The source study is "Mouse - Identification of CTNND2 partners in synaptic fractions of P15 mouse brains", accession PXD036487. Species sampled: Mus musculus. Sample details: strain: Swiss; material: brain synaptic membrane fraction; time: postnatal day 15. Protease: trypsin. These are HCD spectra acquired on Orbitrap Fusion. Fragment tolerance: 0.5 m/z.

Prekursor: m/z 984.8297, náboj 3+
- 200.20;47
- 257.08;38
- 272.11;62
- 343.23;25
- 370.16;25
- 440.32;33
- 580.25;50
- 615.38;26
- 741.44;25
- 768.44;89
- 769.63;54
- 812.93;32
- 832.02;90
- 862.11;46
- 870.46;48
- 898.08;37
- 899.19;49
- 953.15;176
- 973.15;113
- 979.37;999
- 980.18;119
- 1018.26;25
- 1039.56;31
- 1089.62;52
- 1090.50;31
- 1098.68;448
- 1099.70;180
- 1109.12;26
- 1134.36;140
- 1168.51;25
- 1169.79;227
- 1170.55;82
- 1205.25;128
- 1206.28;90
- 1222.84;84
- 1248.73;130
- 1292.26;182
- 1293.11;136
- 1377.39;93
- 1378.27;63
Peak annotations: b2 = 200.20, b3 = 257.08, b4 = 370.16, b5-NH3 = 440.32, b7 = 615.38, y15²⁺ = 832.02, y20-H2O²⁺ = 1089.62, y20²⁺ = 1098.68, y21²⁺ = 1134.36, y22²⁺ = 1169.79, y23²⁺ = 1205.25, b25-H2O²⁺ = 1222.84, y24²⁺ = 1248.73, y25²⁺ = 1292.26, y27²⁺ = 1377.39
Rank 1: QAGLSSAAAPFSSDSPRPTHPSPQSSTRK
Confidence in the match: 90%
Alternatives: -
Chemical formula: C124H198N40O44; Monoisotopic mass: 2951.4486 Da; Precursor error: +6.3 ppm; Share of listed intensity explained: 40%; Cleavages seen: 9 of 28; Protein's organism: Mus musculus